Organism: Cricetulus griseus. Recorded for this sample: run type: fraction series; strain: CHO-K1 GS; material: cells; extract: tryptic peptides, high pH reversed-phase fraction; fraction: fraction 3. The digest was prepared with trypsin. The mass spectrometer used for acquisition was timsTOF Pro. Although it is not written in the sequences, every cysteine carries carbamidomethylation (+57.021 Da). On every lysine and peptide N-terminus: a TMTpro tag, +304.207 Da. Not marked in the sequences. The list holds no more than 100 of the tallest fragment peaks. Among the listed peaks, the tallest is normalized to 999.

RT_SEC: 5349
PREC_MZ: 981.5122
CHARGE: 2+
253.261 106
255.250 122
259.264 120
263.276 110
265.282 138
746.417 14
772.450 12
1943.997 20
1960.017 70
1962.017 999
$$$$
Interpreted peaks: 772.450 [y4], 1962.017 [p]
Peptide call: AEAGGGWEGAASYK
Conf.: toss-up
Not ruled out: nothing close